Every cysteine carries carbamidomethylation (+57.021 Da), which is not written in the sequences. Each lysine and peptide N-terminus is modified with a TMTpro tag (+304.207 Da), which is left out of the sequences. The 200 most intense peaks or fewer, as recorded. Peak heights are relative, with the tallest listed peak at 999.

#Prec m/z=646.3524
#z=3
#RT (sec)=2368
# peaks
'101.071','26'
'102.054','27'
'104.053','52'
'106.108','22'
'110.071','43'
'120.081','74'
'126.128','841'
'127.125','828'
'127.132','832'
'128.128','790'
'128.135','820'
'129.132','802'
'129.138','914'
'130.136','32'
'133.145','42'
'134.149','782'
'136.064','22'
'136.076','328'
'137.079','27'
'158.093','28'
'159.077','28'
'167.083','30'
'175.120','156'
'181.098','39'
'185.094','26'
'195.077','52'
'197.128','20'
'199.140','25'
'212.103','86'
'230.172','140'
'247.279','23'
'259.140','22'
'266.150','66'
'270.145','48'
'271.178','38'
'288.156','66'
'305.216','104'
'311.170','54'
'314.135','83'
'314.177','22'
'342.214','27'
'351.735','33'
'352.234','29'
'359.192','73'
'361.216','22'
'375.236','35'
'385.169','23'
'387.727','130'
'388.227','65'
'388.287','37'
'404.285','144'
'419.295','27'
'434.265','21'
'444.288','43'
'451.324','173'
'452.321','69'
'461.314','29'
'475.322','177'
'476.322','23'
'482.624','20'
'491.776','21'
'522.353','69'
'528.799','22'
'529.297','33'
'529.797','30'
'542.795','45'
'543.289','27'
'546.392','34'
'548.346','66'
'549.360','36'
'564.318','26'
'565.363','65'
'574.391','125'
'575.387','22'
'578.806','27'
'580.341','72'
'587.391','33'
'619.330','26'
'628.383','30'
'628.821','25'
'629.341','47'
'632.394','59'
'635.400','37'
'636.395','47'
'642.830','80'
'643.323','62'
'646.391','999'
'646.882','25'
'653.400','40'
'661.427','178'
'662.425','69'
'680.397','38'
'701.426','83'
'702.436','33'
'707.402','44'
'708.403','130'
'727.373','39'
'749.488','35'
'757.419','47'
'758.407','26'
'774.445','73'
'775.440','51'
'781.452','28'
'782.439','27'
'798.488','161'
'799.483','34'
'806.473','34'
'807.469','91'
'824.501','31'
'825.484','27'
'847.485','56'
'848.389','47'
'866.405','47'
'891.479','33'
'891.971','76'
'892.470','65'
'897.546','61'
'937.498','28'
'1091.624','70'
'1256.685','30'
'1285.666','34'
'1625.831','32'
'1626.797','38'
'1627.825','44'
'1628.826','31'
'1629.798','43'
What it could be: {"RPTDYFAEMAK": "fairly high"}
Mods: only the fixed ones
Elemental formula: C75[13C]14H139N17[15N]4O24S
Theoretical neutral mass: 1936.0374 Da
Mass error: -1.0 ppm
Explained intensity: 59%
Backbone bonds with an ion: 8 of 10
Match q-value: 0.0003
Source protein: Probable rRNA-processing protein EBP2 (Ebna1bp2, Q9D903)
Taxon: Mus musculus
Observed mass: 1936.035 Da
Stretches of unproven order: P2-D4
Matched peaks: 102.054 Imm-E; 104.053 Imm-M; 120.081 Imm-F; 126.128 tag reporter; 127.125 tag reporter; 127.132 tag reporter; 128.128 tag reporter; 128.135 tag reporter; 129.132 tag reporter; 129.138 tag reporter; 130.136 tag reporter; 133.145 tag reporter; 134.149 tag reporter; 136.076 Imm-Y; 137.079 Imm-Y iso1; 271.178 b2-17(2+); 305.216 cleaved tag; 314.135 internal PTD; 387.727 b4(2+); 388.227 b4(2+) iso1; 451.324 y1; 461.314 b1; 491.776 y6-18(2+); 522.353 y2; 542.795 b6(2+); 642.830 b8(2+); 653.400 y3; 757.419 b4-17; 774.445 b4; 782.439 y4; 937.498 b5

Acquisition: Sample from Mus musculus. Experimental condition: material: medial prefrontal cortex. The proteins underwent trypsin digestion. Spectra were acquired on Orbitrap Fusion Lumos.